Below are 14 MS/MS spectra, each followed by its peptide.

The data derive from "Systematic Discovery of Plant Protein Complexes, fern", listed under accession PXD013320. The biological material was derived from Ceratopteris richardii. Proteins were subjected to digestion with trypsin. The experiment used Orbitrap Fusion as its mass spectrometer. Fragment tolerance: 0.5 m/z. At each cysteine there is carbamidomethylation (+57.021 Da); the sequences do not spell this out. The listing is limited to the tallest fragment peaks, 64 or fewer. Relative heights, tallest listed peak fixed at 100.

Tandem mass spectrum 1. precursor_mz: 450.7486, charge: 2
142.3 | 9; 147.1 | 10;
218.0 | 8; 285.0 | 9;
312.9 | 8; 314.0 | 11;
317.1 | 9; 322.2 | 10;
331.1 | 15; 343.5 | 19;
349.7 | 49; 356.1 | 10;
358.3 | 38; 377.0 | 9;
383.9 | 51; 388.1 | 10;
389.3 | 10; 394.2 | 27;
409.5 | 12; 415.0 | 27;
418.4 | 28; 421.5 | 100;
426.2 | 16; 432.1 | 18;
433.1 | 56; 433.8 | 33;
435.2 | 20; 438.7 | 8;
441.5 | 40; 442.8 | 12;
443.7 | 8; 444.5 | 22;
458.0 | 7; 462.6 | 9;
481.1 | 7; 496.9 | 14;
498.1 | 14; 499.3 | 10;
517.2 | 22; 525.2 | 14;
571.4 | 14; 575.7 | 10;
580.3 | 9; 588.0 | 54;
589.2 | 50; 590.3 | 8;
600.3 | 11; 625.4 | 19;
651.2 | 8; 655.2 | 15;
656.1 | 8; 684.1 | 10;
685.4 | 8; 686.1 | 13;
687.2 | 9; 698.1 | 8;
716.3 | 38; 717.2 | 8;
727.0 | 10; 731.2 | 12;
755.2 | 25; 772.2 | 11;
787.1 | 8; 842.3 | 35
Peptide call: IAQAEAAAR, 99%
Mods: none
Matched intensity: 25%
Cleavages seen: 7 of 8
Fragment matches:
y(3) +AAR	317.1
y(4) +A	388.1
y(5) +E	517.2
y(6) +A	588.0
y(7) +Q	716.3
y(8) +A	787.1
y(8)^2+	394.2
b(3) +IAQ	312.9
b(4) +A	383.9
b(7) +EAA	655.2
a(3)	285.0
prec-H2O^2+	441.5
b(7) iso1	656.1
y(7) iso1	717.2

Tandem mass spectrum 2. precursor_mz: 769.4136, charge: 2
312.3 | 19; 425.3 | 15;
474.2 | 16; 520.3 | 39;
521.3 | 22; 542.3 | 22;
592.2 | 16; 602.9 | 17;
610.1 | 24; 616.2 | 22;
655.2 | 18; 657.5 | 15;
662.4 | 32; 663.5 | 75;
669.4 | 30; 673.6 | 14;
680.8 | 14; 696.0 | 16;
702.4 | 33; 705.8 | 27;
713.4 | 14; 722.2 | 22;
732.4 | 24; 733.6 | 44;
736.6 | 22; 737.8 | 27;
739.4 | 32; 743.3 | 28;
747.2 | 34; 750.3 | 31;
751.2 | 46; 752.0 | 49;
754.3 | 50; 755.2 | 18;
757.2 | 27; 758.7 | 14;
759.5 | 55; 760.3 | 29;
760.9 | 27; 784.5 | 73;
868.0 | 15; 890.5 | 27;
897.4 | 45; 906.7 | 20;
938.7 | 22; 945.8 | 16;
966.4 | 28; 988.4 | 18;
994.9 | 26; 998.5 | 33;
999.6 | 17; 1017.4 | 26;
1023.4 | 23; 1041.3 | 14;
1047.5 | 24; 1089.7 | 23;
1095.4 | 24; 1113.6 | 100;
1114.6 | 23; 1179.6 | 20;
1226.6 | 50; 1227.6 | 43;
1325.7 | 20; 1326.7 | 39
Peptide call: IVVLDTLDEM[Oxidation]VFK, 99%
Mods: oxidation on M10
Matched intensity: 34%
Cleavages seen: 7 of 12
Fragment matches:
y(5)	669.4
y(6) +D	784.5
y(7) +L	897.4
y(8) +T	998.5
y(9) +D	1113.6
y(10) +L	1226.6
y(11) +V	1325.7
y(11)^2+	663.5
b(3) +IVV	312.3
b(4) +L	425.3
b(7) +DTL	754.3
b(7)-H2O	736.6
b(7) iso1	755.2
y(8) iso1	999.6
y(9) iso1	1114.6
y(10) iso1	1227.6

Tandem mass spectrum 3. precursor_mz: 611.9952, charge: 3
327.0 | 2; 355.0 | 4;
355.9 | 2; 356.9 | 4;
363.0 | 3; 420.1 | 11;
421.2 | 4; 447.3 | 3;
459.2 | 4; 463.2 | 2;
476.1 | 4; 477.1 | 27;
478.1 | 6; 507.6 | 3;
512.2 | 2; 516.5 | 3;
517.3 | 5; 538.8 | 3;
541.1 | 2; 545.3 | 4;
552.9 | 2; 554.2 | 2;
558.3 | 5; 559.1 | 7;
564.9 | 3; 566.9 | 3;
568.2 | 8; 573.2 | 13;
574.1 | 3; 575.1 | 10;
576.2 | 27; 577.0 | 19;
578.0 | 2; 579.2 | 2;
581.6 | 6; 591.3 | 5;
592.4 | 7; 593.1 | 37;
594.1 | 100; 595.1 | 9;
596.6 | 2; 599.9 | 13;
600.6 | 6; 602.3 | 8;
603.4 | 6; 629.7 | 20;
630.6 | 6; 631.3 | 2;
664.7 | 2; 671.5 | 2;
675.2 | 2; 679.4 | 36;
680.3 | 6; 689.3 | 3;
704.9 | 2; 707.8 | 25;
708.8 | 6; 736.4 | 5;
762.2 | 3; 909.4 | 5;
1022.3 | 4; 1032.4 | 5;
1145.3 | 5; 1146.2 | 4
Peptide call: LSFNDVQEVILVGGSTR, 90%
Mods: none
Matched intensity: 34%
Cleavages seen: 6 of 16
Protein's organism: Ceratopteris richardii
Fragment matches:
y(3) +STR	363.0
y(4) +G	420.1
y(5) +G	477.1
y(6) +V	576.2
y(7) +L	689.3
b(9)	1032.4
b(10)^2+ +I	573.2
b(12)^2+ +LV	679.4
b(13)^2+ +G	707.8
y(5)-H2O	459.2
b(11)^2+ or y(12)^2+	629.7
y(4) iso1	421.2
y(5) iso1	478.1

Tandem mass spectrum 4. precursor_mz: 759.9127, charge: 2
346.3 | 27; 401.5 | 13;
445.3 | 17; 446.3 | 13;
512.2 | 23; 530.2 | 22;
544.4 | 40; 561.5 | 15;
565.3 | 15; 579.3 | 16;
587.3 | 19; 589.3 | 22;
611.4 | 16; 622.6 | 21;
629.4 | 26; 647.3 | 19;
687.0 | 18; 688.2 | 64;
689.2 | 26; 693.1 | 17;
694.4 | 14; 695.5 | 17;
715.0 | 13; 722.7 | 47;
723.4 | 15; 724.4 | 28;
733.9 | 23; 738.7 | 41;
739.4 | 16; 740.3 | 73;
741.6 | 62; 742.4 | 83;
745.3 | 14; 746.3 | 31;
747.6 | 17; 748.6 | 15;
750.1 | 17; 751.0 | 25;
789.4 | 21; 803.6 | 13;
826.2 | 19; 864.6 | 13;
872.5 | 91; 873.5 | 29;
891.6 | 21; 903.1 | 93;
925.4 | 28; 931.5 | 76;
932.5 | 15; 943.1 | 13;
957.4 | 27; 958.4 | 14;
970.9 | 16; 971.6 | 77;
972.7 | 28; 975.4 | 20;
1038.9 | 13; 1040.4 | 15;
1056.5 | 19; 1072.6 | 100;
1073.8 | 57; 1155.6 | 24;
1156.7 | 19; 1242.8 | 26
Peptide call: EFGLTVDNVVVQAK, 99%
Mods: none
Matched intensity: 37%
Cleavages seen: 8 of 13
Protein's organism: Ceratopteris richardii
Fragment matches:
y(3) +QAK	346.3
y(4) +V	445.3
y(5) +V	544.4
y(8) +DNV	872.5
y(9) +V	971.6
y(10) +T	1072.6
y(12) +GL	1242.8
y(13)^2+ +F	695.5
b(6)	647.3
b(9) +DNV	975.4
b(6)-H2O	629.4
b(9)-H2O	957.4
b(10)-H2O	1056.5
b(11)-H2O	1155.6
prec-H2O^2+	751.0
y(8) iso1	873.5
b(9)-H2O iso1	958.4
y(9) iso1	972.7
y(10) iso1	1073.8
b(11)-H2O iso1	1156.7

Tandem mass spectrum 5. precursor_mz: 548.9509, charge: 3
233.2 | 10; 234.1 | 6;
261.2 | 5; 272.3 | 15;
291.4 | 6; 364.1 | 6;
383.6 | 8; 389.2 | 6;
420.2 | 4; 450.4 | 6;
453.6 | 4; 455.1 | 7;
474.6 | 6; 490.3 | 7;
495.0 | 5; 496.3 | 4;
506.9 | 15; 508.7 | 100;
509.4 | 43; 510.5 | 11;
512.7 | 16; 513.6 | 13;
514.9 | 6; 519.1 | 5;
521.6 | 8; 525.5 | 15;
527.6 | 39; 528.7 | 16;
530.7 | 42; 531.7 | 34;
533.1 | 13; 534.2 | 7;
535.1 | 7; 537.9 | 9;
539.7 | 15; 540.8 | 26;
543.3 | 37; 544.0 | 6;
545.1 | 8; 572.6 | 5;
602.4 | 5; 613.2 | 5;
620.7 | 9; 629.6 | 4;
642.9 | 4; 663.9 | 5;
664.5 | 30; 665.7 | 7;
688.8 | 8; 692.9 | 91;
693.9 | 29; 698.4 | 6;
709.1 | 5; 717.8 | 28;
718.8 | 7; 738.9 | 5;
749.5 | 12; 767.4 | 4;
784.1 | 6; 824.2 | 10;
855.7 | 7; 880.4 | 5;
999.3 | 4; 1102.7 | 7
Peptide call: M[Oxidation]LGATKPADSNPGTIR, 90%
Mods: oxidation on M1
Matched intensity: 21%
Cleavages seen: 6 of 15
Protein's organism: Ceratopteris richardii
Fragment matches:
y(5)^2+	272.3
y(13)^2+	664.5
y(14)^2+ +G	692.9
y(15)^2+ +L	749.5
b(2) +M[Oxidation]L	261.2
b(5) +GAT	490.3
b(10)^2+	495.0
b(11) +N	1102.7
b(7)-NH3	698.4
a(2)	233.2

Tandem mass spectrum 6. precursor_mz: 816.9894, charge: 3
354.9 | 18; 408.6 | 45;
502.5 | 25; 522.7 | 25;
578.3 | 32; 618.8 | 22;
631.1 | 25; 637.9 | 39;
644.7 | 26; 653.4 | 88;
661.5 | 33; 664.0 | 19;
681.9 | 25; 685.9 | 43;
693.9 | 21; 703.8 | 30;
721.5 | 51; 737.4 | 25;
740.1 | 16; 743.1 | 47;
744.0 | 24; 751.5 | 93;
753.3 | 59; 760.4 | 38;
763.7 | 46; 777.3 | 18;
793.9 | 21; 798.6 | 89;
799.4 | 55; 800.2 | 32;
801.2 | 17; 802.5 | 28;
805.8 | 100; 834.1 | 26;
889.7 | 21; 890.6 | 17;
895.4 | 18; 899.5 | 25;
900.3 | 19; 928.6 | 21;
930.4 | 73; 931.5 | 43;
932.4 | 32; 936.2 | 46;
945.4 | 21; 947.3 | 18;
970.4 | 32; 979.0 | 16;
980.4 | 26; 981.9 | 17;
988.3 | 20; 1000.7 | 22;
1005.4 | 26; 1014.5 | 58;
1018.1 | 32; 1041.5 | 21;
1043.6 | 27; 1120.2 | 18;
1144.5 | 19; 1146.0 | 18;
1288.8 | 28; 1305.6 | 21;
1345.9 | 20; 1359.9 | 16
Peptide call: CGSHAFNGNCEATLNYCASCR, 90%
Mods: only the fixed ones
Matched intensity: 30%
Cleavages seen: 8 of 20
Fragment matches:
y(7)	930.4
y(8) +L	1043.6
y(9) +T	1144.5
y(15)^2+	895.4
y(20)^3+	763.7
b(9)	945.4
b(12) +CEA	1305.6
b(13)^2+ +T	703.8
b(14)^2+ +L	760.4
b(17)^2+ +NYC	979.0
b(18)^2+ +A	1014.5
b(14)-H2O^2+	751.5
b(18)-H2O^2+	1005.4
y(5) or b(12)^2+	653.4
y(7) iso1	931.5

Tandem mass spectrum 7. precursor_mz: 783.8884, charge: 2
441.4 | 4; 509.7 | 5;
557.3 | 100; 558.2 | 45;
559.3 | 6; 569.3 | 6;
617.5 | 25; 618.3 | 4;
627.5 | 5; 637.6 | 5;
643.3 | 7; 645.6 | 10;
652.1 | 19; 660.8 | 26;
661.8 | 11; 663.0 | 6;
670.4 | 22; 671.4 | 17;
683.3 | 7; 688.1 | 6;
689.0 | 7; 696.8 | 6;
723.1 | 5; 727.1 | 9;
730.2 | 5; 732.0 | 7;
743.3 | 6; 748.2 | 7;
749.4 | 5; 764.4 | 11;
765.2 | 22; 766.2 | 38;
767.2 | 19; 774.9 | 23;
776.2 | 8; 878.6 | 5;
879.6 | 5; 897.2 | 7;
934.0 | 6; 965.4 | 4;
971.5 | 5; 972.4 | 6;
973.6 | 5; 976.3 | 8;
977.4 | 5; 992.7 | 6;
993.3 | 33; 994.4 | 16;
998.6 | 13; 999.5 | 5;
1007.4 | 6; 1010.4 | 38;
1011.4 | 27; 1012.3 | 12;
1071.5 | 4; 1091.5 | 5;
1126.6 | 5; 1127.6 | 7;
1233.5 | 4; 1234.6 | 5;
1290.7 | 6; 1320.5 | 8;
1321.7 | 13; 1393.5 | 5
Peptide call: YNYQNVDIPWVR, 99%
Mods: none
Matched intensity: 49%
Cleavages seen: 6 of 11
Protein's organism: Ceratopteris richardii
Fragment matches:
y(4)	557.3
y(5) +I	670.4
y(8) +NVD	998.6
y(9) +Q	1126.6
y(10)^2+ +Y	645.6
b(4)	569.3
b(5) +N	683.3
b(7) +VD	897.2
b(8) +I	1010.4
b(6)-H2O	764.4
b(6)-NH3	765.2
b(8)-NH3	993.3
prec-H2O^2+	774.9
y(4) iso1	558.2
b(8)-NH3 iso1	994.4
y(8) iso1	999.5
b(8) iso1	1011.4

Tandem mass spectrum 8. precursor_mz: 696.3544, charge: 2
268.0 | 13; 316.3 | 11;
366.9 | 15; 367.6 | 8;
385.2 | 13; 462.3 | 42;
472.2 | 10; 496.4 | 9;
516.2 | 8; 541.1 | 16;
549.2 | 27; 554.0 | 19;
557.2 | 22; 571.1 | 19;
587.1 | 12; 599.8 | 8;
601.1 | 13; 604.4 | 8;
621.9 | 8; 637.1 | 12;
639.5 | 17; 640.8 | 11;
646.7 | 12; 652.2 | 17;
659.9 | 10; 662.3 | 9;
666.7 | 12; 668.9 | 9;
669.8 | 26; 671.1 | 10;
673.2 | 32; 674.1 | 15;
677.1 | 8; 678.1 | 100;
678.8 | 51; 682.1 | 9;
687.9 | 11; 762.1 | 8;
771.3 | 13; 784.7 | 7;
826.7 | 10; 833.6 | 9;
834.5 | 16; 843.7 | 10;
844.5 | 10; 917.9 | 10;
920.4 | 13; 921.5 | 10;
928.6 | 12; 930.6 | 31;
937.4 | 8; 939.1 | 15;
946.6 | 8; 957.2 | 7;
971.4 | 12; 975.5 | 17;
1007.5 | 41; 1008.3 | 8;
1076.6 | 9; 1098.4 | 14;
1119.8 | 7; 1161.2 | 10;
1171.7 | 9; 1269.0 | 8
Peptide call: [Acetyl]-AATVSSGNISSVEK, 99%
Mods: acetylation on the N-terminus
Matched intensity: 22%
Cleavages seen: 7 of 13
Protein's organism: Ceratopteris richardii
Fragment matches:
y(4)	462.3
y(5) +S	549.2
y(6) +I	662.3
y(9) +SGN	920.4
y(10) +S	1007.5
y(11)^2+ +V	554.0
y(12)^2+ +T	604.4
b(4)	385.2
b(5) +S	472.2
b(10)	930.6
y(10) iso1	1008.3

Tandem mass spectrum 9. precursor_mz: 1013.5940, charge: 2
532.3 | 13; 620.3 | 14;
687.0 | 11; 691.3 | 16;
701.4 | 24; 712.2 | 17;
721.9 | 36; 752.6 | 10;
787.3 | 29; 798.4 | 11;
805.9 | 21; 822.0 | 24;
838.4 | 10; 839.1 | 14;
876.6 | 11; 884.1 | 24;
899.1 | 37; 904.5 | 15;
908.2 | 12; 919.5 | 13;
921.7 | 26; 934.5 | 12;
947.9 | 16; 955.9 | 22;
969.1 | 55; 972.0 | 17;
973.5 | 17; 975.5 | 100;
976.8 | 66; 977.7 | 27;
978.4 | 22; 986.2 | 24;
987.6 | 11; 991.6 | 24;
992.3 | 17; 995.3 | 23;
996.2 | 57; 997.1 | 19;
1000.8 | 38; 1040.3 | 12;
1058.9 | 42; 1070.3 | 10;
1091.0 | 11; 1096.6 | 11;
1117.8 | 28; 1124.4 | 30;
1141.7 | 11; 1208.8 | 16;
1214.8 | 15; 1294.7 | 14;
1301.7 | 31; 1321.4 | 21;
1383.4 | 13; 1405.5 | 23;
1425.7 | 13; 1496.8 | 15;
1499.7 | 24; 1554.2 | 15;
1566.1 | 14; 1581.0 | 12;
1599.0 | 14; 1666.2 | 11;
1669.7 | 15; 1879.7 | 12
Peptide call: LAPTAATVSSSLLLGITSVPK, 90%
Mods: none
Matched intensity: 11%
Cleavages seen: 6 of 20
Protein's organism: Ceratopteris richardii
Fragment matches:
y(7)	701.4
y(10) +LLL	1040.3
y(12) +SS	1214.8
y(13) +S	1301.7
b(10)	899.1
b(11) +S	986.2
b(20)	1879.7

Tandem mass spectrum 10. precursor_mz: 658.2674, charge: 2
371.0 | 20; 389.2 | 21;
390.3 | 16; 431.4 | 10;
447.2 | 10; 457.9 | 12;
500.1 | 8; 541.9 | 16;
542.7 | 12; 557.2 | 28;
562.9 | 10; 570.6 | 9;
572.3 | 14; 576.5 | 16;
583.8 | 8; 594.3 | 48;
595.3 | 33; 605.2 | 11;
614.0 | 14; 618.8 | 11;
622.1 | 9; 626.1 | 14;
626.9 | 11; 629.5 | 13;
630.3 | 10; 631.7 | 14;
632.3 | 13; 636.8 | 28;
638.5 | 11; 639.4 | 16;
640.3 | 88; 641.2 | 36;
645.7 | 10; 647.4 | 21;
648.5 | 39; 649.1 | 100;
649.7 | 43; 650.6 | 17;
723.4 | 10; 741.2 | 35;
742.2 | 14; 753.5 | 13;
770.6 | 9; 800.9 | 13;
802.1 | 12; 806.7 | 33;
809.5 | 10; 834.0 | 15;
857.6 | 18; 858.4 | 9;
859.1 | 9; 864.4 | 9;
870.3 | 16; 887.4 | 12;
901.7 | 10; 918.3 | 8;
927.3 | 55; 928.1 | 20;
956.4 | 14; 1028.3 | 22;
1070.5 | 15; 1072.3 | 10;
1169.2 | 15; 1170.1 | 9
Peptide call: DGDTWM[Oxidation]FGNEK, 99%
Mods: oxidation on M6
Matched intensity: 29%
Cleavages seen: 7 of 10
Protein's organism: Ceratopteris richardii
Fragment matches:
y(4)	447.2
y(5) +F	594.3
y(6) +M[Oxidation]	741.2
y(7) +W	927.3
y(8) +T	1028.3
y(9)^2+ +D	572.3
b(4)	389.2
b(10)	1169.2
prec-H2O^2+	649.1
y(6) iso1	742.2
y(7) iso1	928.1
b(10) iso1	1170.1

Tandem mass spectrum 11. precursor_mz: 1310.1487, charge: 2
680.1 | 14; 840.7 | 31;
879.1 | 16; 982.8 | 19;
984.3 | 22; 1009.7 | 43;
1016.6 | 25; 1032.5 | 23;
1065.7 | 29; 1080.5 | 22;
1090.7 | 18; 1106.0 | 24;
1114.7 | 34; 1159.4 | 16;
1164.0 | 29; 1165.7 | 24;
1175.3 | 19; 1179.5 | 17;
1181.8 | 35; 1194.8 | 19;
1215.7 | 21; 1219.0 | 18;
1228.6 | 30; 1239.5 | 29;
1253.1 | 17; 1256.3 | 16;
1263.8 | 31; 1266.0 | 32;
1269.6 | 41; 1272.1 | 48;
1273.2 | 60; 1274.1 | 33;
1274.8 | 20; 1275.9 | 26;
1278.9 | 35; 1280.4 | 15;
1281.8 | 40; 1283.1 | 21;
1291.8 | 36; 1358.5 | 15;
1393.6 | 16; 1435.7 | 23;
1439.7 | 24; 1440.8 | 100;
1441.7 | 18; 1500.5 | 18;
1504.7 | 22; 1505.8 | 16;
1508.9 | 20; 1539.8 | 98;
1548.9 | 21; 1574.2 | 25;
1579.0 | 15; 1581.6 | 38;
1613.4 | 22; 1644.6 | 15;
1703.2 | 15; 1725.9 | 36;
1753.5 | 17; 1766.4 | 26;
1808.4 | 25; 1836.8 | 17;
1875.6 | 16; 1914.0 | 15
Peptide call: NLNNM[Oxidation]YQSVVTASTATLFM[Oxidation]GGIVR, 90%
Mods: oxidation on M5 and oxidation on M19
Matched intensity: 23%
Cleavages seen: 4 of 23
Protein's organism: Ceratopteris richardii
Fragment matches:
y(9)	1009.7
y(11) +TA	1181.8
y(14) +TAS	1440.8
y(17) +SVV	1725.9
b(10)	1179.5
b(11)-NH3	1263.8
b(9) or y(10)	1080.5
y(15) or b(14)	1539.8
y(14) iso1	1441.7

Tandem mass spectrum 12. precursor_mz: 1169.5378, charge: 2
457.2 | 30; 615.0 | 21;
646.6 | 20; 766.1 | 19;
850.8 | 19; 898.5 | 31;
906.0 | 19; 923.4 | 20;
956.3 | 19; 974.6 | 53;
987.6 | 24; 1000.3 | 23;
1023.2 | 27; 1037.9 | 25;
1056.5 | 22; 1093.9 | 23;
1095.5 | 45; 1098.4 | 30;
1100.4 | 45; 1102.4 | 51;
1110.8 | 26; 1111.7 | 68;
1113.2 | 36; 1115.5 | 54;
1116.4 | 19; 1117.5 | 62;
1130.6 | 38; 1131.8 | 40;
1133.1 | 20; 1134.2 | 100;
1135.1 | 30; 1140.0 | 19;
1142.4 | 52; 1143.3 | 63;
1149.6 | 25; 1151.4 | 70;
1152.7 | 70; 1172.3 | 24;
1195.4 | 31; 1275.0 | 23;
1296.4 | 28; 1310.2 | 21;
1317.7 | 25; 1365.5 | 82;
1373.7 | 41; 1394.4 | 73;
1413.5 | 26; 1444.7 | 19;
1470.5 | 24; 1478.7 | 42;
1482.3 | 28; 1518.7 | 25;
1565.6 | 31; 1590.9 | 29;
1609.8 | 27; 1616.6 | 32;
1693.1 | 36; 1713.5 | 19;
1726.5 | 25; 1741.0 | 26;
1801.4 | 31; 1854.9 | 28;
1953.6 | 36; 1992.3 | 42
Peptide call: MQETGVDVIGLDWTVDM[Oxidation]ADAR, 90%
Mods: oxidation on M17
Matched intensity: 9%
Cleavages seen: 4 of 20
Protein's organism: Ceratopteris richardii
Fragment matches:
y(10)	1195.4
y(12) +GL	1365.5
y(13) +I	1478.7
b(13)	1444.7
b(9)-NH3	956.3

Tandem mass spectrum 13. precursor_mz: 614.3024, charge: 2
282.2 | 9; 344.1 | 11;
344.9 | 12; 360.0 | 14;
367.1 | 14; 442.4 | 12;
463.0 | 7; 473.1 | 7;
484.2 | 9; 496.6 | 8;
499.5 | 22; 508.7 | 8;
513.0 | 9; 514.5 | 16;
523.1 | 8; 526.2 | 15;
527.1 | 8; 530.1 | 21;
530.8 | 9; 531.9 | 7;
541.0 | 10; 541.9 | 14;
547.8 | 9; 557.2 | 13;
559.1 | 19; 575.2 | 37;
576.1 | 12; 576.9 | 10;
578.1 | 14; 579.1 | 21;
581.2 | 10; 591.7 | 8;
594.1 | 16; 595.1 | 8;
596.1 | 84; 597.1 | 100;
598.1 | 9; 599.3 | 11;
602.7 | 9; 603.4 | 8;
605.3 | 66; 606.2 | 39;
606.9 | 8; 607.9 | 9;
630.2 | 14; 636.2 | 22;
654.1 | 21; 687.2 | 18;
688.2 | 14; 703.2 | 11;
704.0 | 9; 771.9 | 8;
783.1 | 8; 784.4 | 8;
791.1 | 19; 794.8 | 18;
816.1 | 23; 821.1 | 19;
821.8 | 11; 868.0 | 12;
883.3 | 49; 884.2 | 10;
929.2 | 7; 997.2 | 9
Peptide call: DDNPVGADVIGR, 99%
Mods: none
Matched intensity: 20%
Cleavages seen: 4 of 11
Protein's organism: Ceratopteris richardii
Fragment matches:
y(5)	559.1
y(6) +A	630.2
y(7) +G	687.2
y(7)^2+	344.1
y(9)^2+ +PV	442.4
b(3) +DDN	344.9
b(5) +PV	541.0
b(5)-H2O	523.1
y(9) or b(9)	883.3
prec-H2O^2+	605.3

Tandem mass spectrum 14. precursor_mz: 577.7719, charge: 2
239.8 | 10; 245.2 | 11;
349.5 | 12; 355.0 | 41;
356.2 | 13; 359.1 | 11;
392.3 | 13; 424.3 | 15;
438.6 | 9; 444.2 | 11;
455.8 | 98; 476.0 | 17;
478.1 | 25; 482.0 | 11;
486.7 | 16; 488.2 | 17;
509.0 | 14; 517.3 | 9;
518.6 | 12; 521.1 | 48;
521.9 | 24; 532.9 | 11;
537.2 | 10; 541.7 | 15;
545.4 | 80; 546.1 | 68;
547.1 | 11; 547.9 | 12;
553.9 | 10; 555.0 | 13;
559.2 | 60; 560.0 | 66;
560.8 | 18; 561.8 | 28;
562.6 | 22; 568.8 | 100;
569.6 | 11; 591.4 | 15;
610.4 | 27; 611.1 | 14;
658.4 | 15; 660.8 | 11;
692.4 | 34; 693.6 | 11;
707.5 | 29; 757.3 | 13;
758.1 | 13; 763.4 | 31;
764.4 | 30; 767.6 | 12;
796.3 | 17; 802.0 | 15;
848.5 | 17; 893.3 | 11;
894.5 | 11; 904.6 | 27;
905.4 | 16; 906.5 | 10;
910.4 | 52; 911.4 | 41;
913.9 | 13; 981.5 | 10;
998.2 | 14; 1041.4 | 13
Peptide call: LMM[Oxidation]AM[Oxidation]GEALR, 99%
Mods: oxidation on M3 and oxidation on M5
Matched intensity: 36%
Cleavages seen: 7 of 9
Protein's organism: Ceratopteris richardii
Fragment matches:
y(4)	488.2
y(5) +G	545.4
y(6) +M[Oxidation]	692.4
y(7) +A	763.4
y(8) +M[Oxidation]	910.4
y(8)^2+	455.8
y(9) +M	1041.4
y(9)^2+	521.1
b(2) +LM	245.2
b(3) +M[Oxidation]	392.3
b(5) +AM[Oxidation]	610.4
b(7) +GE	796.3
prec-H2O^2+	568.8